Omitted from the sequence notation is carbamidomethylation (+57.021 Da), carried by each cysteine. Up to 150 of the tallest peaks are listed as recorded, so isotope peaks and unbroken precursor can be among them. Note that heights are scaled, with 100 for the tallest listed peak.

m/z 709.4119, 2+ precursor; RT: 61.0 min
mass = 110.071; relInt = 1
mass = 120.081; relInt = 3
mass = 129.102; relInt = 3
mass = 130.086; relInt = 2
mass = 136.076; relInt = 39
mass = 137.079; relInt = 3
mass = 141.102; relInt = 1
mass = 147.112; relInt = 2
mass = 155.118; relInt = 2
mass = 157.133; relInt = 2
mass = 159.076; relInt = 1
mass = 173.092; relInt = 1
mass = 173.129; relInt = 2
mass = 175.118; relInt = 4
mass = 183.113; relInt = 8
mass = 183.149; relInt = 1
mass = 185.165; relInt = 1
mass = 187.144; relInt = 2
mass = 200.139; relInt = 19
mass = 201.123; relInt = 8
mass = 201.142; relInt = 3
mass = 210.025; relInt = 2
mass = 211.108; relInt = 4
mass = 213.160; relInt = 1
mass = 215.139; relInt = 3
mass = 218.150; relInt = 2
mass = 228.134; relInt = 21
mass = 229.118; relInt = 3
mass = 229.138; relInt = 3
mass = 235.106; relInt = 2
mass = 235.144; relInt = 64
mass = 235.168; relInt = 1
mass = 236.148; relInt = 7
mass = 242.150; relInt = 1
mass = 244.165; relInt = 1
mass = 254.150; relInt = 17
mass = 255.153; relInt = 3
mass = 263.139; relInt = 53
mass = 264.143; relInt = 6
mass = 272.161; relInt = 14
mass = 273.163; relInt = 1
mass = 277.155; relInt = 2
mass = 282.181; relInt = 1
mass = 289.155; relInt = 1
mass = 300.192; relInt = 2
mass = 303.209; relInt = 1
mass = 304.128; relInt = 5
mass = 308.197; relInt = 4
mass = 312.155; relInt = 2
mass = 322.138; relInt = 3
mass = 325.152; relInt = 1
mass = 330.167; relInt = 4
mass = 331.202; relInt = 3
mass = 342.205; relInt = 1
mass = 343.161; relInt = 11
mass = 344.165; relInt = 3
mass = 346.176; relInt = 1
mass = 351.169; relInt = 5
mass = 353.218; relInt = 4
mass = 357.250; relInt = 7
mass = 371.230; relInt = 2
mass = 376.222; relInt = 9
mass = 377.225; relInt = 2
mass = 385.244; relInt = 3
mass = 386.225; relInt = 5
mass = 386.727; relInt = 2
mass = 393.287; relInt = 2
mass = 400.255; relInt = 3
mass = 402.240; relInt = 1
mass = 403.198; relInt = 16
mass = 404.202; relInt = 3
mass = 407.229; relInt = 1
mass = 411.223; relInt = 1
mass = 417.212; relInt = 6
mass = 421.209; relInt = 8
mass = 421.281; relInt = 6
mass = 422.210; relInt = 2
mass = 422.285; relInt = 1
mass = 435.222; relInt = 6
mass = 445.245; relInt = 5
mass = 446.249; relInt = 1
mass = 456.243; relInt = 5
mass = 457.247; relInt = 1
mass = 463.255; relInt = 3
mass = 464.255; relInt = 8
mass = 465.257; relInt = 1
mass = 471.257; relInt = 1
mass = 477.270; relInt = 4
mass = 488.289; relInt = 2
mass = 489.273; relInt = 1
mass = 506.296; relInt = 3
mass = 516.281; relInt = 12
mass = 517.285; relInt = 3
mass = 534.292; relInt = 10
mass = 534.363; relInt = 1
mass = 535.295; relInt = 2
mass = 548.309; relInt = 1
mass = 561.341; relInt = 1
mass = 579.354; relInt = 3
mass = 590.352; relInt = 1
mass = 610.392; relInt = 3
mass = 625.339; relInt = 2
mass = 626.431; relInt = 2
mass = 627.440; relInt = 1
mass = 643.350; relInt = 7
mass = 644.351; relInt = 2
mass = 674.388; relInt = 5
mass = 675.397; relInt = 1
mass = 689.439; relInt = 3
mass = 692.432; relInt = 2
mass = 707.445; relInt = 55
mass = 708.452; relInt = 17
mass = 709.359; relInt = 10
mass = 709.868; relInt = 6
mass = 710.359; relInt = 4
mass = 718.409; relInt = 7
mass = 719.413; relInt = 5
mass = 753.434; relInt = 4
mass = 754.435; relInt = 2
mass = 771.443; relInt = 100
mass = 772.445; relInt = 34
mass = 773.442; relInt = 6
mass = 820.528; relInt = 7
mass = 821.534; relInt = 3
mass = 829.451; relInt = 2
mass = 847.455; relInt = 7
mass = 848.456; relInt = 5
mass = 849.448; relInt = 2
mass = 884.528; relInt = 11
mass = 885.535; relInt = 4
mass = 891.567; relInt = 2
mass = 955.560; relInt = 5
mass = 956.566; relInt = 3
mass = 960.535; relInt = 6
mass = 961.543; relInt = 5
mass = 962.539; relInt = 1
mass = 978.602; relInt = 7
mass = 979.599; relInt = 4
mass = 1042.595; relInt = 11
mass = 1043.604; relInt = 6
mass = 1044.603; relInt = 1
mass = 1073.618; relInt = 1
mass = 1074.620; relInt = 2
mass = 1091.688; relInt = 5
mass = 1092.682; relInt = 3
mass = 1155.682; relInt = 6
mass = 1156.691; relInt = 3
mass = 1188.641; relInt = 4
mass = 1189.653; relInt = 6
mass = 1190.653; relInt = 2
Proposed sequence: YVISAIPPILGM[Oxidation]K
Posterior probability: 99%
PTMs: oxidation on M12; Chemical formula: C67H112N14O17S; Precursor mass error: +3.0 ppm; Share of listed intensity explained: 68%; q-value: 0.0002; From protein: Amine oxidase (MAOB, A0ABI7VS46); Position in protein: 261-273
Matched peaks: y7 = 771.443; a2 = 235.144; y7-CH4SO = 707.445; b2 = 263.139; imm. Y = 136.076; y7 M+1 = 772.445; int. ISA-H2O = 254.150; y7-CH4SO M+1 = 708.452; int. ISA = 272.161; b5-H2O = 516.281; y10 = 1042.595; y8 = 884.528; b5 = 534.292; b3 = 376.222; int. IS-H2O = 183.113; y4 = 464.255; int. IS = 201.123; y10-CH4SO = 978.602; a2 M+1 = 236.148; y8-CH4SO = 820.528; y11 = 1155.682; int. IPPI = 421.281; b2 M+1 = 264.143; y10 M+1 = 1043.604; y7 M+2 = 773.442; y6 = 674.388; y3 = 351.169; y9 = 955.560; b4-H2O = 445.245; y7²⁺ = 386.225; y11-CH4SO = 1091.688; y10-CH4SO M+1 = 979.599; y8 M+1 = 885.535; int. IPP = 308.197; y1-H2O = 129.102; y6-CH4SO = 610.392; y11 M+1 = 1156.691; b5-H2O M+1 = 517.285; b4 = 463.255; a5 = 506.296; int. ISAI = 385.244; y4-CH4SO = 400.255; y8-CH4SO M+1 = 821.534; y9 M+1 = 956.566; y11-CH4SO M+1 = 1092.682; imm. Y M+1 = 137.079; int. ISA-H2O M+1 = 255.153; b5 M+1 = 535.295; b3 M+1 = 377.225; y7²⁺ M+1 = 386.727; y9-CH4SO = 891.567; int. VISA = 371.230; y1 = 147.112; y1-NH3 = 130.086; int. IS-CO = 173.129; int. PPILGM[Oxidation] = 625.339; int. VIS = 300.192; y6 M+1 = 675.397; int. SA = 159.076; int. VI-CO = 185.165; int. VI = 213.160; int. IPPI M+1 = 422.285; y4 M+1 = 465.257; b4-H2O M+1 = 446.249; y10 M+2 = 1044.603; int. AIP = 282.181; int. ISA M+1 = 273.163

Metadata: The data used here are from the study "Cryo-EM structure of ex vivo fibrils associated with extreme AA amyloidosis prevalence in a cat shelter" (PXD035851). Sample species: Felis catus. Experimental condition: strain: domestic short hair; material: kidney; health: AA amyloidosis with renal failure; setting: animal shelter. Protease used: trypsin. Recorded with HCD fragmentation (instrument: Q Exactive).